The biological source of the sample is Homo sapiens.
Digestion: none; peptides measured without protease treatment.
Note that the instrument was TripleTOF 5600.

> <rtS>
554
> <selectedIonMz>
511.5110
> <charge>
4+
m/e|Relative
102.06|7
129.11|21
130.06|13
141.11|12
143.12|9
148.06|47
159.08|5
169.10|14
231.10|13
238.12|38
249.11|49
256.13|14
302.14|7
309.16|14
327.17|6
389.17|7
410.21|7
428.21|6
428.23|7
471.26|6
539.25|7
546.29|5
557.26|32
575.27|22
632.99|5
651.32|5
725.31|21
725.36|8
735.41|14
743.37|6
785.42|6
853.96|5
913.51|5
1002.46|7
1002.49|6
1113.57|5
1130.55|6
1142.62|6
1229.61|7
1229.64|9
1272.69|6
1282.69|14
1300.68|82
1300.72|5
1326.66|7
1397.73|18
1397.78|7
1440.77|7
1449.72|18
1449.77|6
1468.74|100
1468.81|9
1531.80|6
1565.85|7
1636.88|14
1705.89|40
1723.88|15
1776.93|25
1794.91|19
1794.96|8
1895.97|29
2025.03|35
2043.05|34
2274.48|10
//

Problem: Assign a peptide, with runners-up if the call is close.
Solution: GIKGDKADKASASAPAPASATE, probability 0.99

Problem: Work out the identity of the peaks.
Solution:
* 148.06 = y1+
* 249.11 = y2+
* 575.27 = y6+
* 743.37 = y8+
* 1130.55 = y13+
* 471.26 = b5+
* 785.42 = b8+
* 913.51 = b9+
* 1142.62 = b12+
* 1229.64 = b13+
* 1300.68 = b14+
* 1397.73 = b15+
* 1468.81 = b16+
* 1565.85 = b17+
* 1636.88 = b18+
* 546.29 = b18+++
* 1723.88 = b19+
* 1794.96 = b20+
* 1895.97 = b21+
* 231.10 = y2-H2O+
* 302.14 = y3-H2O+
* 389.17 = y4-H2O+
* 557.26 = y6-H2O+
* 725.36 = y8-H2O+
* 1282.69 = b14-H2O+
* 1705.89 = b19-H2O+
* 853.96 = b19-NH3++
* 1776.93 = b20-H2O+
* 143.12 = a2+
* 1272.69 = a14+
* 2043.05 = p+
* 159.08 = int AS
* 169.10 = int AP
* 238.12 = int SAP-H2O
* 256.13 = int SAP
* 327.17 = int ASAP
* 428.21 = int PASAT